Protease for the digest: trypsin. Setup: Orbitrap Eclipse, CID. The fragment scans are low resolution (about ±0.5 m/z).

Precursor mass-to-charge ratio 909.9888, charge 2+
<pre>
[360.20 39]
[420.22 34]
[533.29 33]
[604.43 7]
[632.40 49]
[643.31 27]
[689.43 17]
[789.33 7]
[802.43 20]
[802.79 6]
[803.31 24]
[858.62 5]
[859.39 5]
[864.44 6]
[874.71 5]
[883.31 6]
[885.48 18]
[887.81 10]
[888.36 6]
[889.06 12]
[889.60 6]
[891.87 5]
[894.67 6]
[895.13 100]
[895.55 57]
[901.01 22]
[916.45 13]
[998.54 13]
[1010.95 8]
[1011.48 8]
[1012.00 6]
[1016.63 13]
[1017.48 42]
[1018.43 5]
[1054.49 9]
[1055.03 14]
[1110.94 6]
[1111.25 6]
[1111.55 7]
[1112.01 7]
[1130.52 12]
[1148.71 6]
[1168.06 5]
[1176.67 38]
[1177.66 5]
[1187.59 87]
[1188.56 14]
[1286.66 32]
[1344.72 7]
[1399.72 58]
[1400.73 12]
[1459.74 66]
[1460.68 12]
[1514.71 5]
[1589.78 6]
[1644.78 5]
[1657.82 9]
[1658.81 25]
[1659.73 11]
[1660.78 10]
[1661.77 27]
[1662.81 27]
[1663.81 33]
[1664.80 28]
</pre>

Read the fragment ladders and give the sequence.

Precursor neutral mass is 1817.963 Da (m/z 909.9888, charge state 2+).

y series, C-terminal end first, starting from the mass of water plus a proton (19.018):
y? 360.20: +341.18 = an unread stretch
y? 643.31: +283.11 = perhaps P + W (order unknown)
y? 803.31: +160.00 = C(+57.02)
y? 916.45: +113.14 = L/I
y? 1017.48: +101.03 = T
y? 1130.52: +113.04 = L/I
y? 1187.59: +57.07 = G
y? 1286.66: +99.07 = V
y? 1399.72: +113.06 = L/I
Gap between the last y ion and the whole peptide (MH+): 419.25 = D with the terminal +304.21

b series, read from the N-terminus, starting from a proton (1.007):
b1 420.22: +419.21 = D with the terminal +304.21
b2 533.29: +113.07 = L/I
b3 632.40: +99.11 = V
b4 689.43: +57.03 = G
b5 802.43: +113.00 = L/I
b7 1016.63: +214.20 = perhaps D + V, or L/I + T (order unknown)
b8 1176.67: +160.04 = C(+57.02)
b10 1344.72: +168.05 = perhaps A + P (order unknown)
b11 1459.74: +115.02 = D
b? 1644.78: +185.04 = perhaps A + N, or G + Q (order unknown)
Taking water and the last b ion from MH+ leaves 156.18 = R

Putting the steps together: (tmtpro)-DLVGLTLC(cam)[gap 168.05]D[gap 185.04]R. This is not a full sequence. Leu and Ile weigh the same, so both are written L.

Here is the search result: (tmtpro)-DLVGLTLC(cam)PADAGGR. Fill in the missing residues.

168.05 Da is PA, whose residues add up to 168.090.
185.04 Da is AGG, whose residues add up to 185.080.
Calculated mass 1817.963 Da; observed 1817.963 Da.

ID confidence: 99%
Fragment annotation: 360.20 y4, 420.22 b1, 533.29 b2, 604.43 a3, 632.40 b3, 643.31 y7, 689.43 b4, 802.43 b5, 803.31 y8, 885.48 b6-H2O, 901.01 precursor-H2O²⁺, 916.45 y9, 998.54 b7-H2O, 1016.63 b7, 1017.48 y10, 1018.43 y10 isotope, 1130.52 y11, 1148.71 a8, 1176.67 b8, 1177.66 b8 isotope, 1187.59 y12, 1188.56 y12 isotope, 1286.66 y13, 1344.72 b10, 1399.72 y14, 1400.73 y14 isotope, 1459.74 b11, 1460.68 b11 isotope, 1644.78 b14